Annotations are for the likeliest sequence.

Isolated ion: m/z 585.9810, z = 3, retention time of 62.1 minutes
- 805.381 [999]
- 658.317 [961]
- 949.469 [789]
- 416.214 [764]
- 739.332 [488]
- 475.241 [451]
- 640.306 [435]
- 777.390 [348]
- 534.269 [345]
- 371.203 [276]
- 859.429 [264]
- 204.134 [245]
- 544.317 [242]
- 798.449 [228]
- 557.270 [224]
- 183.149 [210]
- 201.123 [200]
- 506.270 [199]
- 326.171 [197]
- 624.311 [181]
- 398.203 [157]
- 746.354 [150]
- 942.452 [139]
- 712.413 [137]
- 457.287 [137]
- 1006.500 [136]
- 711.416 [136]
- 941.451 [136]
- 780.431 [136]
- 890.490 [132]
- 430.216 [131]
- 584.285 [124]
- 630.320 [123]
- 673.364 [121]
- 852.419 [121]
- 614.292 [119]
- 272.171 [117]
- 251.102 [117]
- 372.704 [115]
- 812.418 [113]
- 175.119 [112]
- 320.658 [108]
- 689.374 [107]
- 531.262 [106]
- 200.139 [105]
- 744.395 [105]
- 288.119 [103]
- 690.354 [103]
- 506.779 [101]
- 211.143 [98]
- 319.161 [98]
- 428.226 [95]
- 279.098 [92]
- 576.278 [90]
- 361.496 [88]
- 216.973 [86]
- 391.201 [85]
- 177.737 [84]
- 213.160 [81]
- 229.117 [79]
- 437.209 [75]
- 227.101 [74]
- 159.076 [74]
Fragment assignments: 175.119 = y1 +R, 272.171 = y2 +P, 457.287 = y4 +GK, 544.317 = y5 +S, 673.364 = y6 +E, 744.395 = y7 +A, 372.704 = y7^2, 859.429 = y8 +D, 430.216 = y8^2, 711.416 = b6, 798.449 = b7 +S, 506.779 = b9^2 +VD, 780.431 = b7-H2O
Candidate sequences:
1. [Carbamidomethyl]-VRIEGVSVDAESGKPR | 30%
2. VRIE[Carbamidomethyl]GVSVDAESGKPR | 30%
The fragments leave the site open.

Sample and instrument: The analysed material came from Aquifex aeolicus. Conditions of this sample: strain: VF5; material: cells; medium: SME mineral medium with H2/CO2 and thiosulfate; time: late exponential phase; extract: soluble fraction. Peptides were generated by digestion with trypsin. Note that the data were acquired on Q Exactive with HCD fragmentation.